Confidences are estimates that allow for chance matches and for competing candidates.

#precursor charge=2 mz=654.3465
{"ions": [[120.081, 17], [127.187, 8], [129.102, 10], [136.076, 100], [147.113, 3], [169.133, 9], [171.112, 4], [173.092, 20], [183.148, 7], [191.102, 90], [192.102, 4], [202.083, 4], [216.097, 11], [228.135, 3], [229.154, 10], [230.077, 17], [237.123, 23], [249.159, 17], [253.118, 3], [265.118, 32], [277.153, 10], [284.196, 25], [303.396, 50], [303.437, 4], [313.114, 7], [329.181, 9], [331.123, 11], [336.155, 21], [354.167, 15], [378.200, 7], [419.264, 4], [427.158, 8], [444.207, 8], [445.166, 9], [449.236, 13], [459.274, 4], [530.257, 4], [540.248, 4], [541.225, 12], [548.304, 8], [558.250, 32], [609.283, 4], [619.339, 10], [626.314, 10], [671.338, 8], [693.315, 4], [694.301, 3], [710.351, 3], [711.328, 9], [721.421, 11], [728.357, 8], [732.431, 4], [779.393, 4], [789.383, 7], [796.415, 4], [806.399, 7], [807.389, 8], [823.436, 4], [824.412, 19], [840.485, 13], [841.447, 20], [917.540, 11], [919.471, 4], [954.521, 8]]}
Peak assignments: 191.102 -> y2, 354.167 -> y3, 230.077 -> b2, 331.123 -> b3, 445.166 -> b4, 558.250 -> b5, 671.338 -> b6, 728.357 -> b7, 841.447 -> b8, 954.521 -> b9, 173.092 -> y2-H2O, 336.155 -> y3-H2O, 449.236 -> y4-H2O, 619.339 -> y6-H2O, 732.431 -> y7-H2O, 313.114 -> b3-H2O, 427.158 -> b4-H2O, 540.248 -> b5-H2O, 541.225 -> b5-NH3, 710.351 -> b7-H2O, 711.328 -> b7-NH3, 823.436 -> b8-H2O, 824.412 -> b8-NH3, 202.083 -> a2, 530.257 -> a5, 171.112 -> internal IG, 216.097 -> internal TN, 228.135 -> internal NL, 237.123 -> internal YT-CO, 249.159 -> internal LY-CO, 265.118 -> internal YT, 277.153 -> internal LY, 284.196 -> internal LIG, 329.181 -> internal TNL, 378.200 -> internal LYT, 444.207 -> internal DTNL, 136.076 -> imm. Y
Best hit: NDTNLIGLLYTA (99%)
Molecular formula: C58H94N14O20
Mass error: +1.2 ppm
Share of listed intensity explained: 72%
Bonds covered: 9 of 11
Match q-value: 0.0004
Measured neutral mass: 1306.678 Da
Peptide ends: one end was not made by the enzyme
Stretches of unproven order: N1-D2, T11-A12

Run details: Peptides were generated by digestion with trypsin. The data were collected using HCD fragmentation.